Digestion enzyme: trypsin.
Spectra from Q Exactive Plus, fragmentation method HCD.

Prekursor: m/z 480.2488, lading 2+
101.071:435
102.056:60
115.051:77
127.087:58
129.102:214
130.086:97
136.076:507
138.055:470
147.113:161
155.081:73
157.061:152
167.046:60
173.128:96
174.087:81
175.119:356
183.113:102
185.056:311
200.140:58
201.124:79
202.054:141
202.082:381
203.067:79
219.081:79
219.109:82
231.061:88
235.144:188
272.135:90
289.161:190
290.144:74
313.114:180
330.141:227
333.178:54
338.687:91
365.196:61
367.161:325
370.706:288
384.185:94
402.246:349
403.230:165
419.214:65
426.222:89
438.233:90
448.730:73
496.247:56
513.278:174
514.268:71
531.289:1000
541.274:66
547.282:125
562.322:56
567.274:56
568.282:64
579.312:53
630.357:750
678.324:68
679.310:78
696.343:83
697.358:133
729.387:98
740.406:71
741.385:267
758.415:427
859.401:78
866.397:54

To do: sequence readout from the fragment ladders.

Precursor m/z 480.2488 at 2+ works out to 958.483 Da neutral mass.

For the y series, read from the C-terminus and start from water plus a proton (19.018):
y1 175.119: +156.101 = R
y2 289.161: +114.042 = N
y3 402.246: +113.085 = L/I
y4 531.289: +129.043 = E
y5 630.357: +99.068 = V
y6 758.415: +128.058 = Q
From the last y ion to the whole peptide (MH+): 201.08 = a gap (could be N + S, in either order)

b-ion ladder, read starting at the N-terminus, from a single proton (1.007):
b2 202.082: +201.075 = a gap (could be N + S, in either order)
b3 330.141: +128.059 = Q

The steps fix <201.075>QVELNR, where a mass stands for residues that they leave open. Leu and Ile weigh the same, so both are written L.

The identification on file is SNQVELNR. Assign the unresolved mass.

SN accounts for the 201.075 gap (calc. 201.075).
Calculated mass 958.483 Da; observed 958.483 Da.

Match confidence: almost certain, 99%
What each peak is:
mz,ion
531.289,y4+
630.357,y5+
101.071,Imm-Q
758.415,y6+
202.082,b2+
175.119,y1+
402.246,y3+
185.056,b2-NH3+
370.706,y6-H2O++
741.385,y6-NH3+
330.141,b3+
289.161,y2+
313.114,b3-NH3+
513.278,y4-H2O+
272.135,y2-NH3+
174.087,a2+
740.406,y6-H2O+
102.056,Imm-E